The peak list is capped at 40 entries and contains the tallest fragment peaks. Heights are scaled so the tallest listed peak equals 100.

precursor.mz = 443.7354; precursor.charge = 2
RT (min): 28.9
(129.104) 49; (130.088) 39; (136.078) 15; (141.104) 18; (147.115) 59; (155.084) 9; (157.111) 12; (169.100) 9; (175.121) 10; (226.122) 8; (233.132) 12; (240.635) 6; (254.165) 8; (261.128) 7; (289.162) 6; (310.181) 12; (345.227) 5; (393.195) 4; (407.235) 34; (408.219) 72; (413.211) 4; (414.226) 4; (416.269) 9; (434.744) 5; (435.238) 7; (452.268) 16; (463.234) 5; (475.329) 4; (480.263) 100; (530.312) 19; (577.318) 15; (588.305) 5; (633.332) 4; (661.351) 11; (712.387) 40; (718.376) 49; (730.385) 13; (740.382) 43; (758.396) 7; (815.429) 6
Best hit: APGMNAAVR
Estimated probability: 99%
Mods: none
Monoisotopic mass: 885.4491 Da
Precursor error: +8.1 ppm
Matched intensity: 30%
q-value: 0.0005
Precursor neutral mass: 885.456 Da
Cleavage: one end was not made by the enzyme
Fragment ions:
141.104: a2
157.111: y1-18
169.100: b2
175.121: y1
226.122: b3
345.227: y3
408.219: y8^2
416.269: y4
530.312: y5
661.351: y6
718.376: y7
815.429: y8

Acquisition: enzyme=trypsin. MS2 spectra: HCD, acquired on Q Exactive HF-X.